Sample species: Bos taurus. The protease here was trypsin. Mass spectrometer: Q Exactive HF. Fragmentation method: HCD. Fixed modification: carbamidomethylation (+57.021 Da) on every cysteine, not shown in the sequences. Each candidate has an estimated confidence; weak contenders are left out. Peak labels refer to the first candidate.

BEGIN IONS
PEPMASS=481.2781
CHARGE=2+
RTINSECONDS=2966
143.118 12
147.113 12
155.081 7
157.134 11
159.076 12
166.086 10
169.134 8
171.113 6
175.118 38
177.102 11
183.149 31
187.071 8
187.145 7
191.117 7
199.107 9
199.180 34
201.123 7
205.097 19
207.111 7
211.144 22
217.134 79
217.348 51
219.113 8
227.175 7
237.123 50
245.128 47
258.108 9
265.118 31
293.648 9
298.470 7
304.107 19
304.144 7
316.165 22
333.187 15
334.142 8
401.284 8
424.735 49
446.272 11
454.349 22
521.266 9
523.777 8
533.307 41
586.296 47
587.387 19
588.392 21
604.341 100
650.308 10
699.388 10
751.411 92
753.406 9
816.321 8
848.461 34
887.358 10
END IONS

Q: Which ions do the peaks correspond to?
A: 159.076 -> internal-AS, 175.118 -> y1, 183.149 -> a2, 191.117 -> internal-FA-CO, 201.123 -> internal-SI, 211.144 -> b2, 219.113 -> internal-FA, 245.128 -> y2-NH3, 316.165 -> y3-NH3, 333.187 -> y3, 424.735 -> y8++, 446.272 -> y4, 533.307 -> y5, 604.341 -> y6, 751.411 -> y7, 848.461 -> y8

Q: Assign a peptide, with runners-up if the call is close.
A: IPFASIASR (0.99)

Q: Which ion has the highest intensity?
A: m/z 604.341, ion y6, the last 6 residues (ASIASR), charge 1+.